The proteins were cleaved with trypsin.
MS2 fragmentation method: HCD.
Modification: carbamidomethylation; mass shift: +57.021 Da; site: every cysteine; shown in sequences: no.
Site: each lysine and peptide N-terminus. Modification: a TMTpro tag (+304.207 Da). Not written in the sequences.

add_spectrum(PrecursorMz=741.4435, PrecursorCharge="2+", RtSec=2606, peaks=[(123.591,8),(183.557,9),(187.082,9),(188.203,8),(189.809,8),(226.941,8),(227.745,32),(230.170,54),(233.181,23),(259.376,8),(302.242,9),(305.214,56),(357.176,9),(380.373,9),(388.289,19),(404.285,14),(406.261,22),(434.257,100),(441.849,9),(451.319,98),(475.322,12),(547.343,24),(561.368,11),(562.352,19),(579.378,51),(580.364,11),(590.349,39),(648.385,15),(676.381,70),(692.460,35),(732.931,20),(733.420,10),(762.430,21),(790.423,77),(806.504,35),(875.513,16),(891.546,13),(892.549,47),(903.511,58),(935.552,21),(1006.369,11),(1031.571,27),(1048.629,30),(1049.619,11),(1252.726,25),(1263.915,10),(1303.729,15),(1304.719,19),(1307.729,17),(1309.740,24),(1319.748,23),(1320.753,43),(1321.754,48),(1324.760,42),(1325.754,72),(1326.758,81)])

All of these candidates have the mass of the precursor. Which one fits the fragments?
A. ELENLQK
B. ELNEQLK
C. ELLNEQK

A - ELENLQK. Matching b and y ions: 12 for A, 8 for B and 8 for C.

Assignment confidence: 99%
Assignments:
mz,ion
451.319,y1
579.378,y2
692.460,y3
806.504,y4
935.552,y5
1048.629,y6
434.257,b1
547.343,b2
676.381,b3
790.423,b4
903.511,b5
1031.571,b6
561.368,y2-H2O
562.352,y2-NH3
406.261,a1
648.385,a3
762.430,a4
875.513,a5
732.931,precursor-NH3++
357.176,internal-LEN
305.214,whole tag